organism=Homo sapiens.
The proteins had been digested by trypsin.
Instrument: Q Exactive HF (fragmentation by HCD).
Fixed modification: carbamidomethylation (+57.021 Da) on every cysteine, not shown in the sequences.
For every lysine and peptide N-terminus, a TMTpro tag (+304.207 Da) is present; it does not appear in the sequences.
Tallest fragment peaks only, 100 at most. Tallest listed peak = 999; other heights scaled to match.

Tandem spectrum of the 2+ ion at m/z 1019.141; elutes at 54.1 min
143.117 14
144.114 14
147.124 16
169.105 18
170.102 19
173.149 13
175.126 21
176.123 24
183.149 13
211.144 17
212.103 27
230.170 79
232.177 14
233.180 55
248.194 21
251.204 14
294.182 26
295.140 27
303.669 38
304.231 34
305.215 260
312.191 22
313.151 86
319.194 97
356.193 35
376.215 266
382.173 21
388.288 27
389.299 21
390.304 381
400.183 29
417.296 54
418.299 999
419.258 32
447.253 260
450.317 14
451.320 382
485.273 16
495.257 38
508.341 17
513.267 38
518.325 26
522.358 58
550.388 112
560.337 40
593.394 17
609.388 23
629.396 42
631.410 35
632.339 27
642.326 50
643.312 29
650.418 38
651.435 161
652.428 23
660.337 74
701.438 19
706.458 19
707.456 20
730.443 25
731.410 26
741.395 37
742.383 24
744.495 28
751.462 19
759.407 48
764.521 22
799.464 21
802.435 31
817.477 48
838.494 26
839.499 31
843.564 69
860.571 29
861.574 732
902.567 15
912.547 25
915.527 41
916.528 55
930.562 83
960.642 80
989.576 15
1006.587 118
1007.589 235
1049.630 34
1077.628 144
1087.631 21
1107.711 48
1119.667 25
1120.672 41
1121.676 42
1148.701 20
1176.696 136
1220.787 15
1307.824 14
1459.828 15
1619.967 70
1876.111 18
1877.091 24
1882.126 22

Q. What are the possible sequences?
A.
1. IPNTSLFVPLTVK, probability 90%

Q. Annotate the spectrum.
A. 183.149 int PL-CO, 211.144 int PL, 212.103 int PN, 294.182 int PLT-H2O, 295.140 int PNT-H2O, 305.215 intact tag, 312.191 int PLT, 313.151 int PNT, 390.304 a1, 400.183 int PNTS, 418.299 b1, 451.320 y1, 513.267 int PNTSL, 550.388 y2, 629.396 b3, 651.435 y3, 660.337 int PNTSLF, 730.443 b4, 764.521 y4, 799.464 b5-H2O, 817.477 b5, 843.564 y5-H2O, 861.574 y5, 902.567 a6, 912.547 b6-H2O, 930.562 b6, 960.642 y6, 1049.630 a7, 1077.628 b7, 1107.711 y7, 1148.701 a8, 1176.696 b8, 1220.787 y8, 1307.824 y9, 1619.967 y12

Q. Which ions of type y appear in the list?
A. y1, y2, y3, y4, y5, y6, y7, y8, y9 and y12.

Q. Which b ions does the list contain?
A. b1, b3, b4, b5, b6, b7 and b8.

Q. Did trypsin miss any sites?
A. No.

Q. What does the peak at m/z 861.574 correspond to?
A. At m/z 861.574: y5, corresponding to the last 5 residues (PLTVK), charge 1+.